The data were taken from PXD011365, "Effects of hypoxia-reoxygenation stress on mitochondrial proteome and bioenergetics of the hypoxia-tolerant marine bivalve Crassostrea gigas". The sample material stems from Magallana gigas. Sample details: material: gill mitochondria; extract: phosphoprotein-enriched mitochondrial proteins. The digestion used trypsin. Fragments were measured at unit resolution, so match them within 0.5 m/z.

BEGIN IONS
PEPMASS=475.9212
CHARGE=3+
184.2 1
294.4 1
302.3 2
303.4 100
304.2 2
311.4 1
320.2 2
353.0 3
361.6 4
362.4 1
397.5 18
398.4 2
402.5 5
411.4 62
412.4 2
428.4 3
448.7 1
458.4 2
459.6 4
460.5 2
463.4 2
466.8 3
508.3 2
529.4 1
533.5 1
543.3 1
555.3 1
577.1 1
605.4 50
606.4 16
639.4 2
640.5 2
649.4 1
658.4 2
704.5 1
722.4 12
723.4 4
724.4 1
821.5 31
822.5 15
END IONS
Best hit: GVAHDEIVPFSVR (good, 90%)
PTMs: none | Bond coverage: 3 of 12 | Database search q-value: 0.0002
Assigned peaks:
y5²⁺	303.4
b8²⁺	411.4
y5	605.4
b8	821.5
y5 13C	606.4
b8 13C	822.5
b7	722.4
b8-H2O²⁺	402.5
b7 13C	723.4
y4	508.3